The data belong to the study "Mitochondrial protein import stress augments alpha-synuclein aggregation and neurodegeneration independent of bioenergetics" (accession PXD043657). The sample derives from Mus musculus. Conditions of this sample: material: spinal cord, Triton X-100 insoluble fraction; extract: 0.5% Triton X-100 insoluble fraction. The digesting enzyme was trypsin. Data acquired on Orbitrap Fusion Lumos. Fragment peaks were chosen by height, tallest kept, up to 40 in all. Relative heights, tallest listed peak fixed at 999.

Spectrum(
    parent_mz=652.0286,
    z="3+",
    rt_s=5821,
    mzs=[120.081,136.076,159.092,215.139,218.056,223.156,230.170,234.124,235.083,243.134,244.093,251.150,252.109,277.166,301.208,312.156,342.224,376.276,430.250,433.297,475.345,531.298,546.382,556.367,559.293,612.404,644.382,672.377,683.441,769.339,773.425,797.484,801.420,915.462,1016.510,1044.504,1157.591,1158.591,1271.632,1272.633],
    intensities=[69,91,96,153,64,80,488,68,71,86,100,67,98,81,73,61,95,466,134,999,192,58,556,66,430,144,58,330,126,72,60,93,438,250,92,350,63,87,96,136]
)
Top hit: [TMT6plex]-AEELENELNHLGK[TMT6plex] (confidence 0.99)
Precursor error: +3.4 ppm
Matched intensity: 85%
Cleavages seen: 12 of 12
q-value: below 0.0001
Protein: Girdin (Ccdc88a, Q5SNZ0)
Position in protein: 627-639
Taxon: Mus musculus
Observed mass: 1953.064 Da
Residues the ladder does not order: none
Marked peaks: 215.14 internal EL-CO, 223.16 internal HL-CO, 230.17 whole tag, 243.13 internal EL, 244.09 internal EN, 251.15 internal HL, 252.11 internal NH, 301.21 b1, 342.22 y4(2+), 376.28 y1, 430.25 b2, 433.30 y2, 531.30 a3, 546.38 y3, 559.29 b3, 644.38 a4, 672.38 b4, 683.44 y4, 773.43 a5, 797.48 y5, 801.42 b5, 915.46 b6, 1016.51 a7, 1044.50 b7, 1157.59 b8, 1158.59 b8 M+1, 1271.63 b9, 1272.63 b9 M+1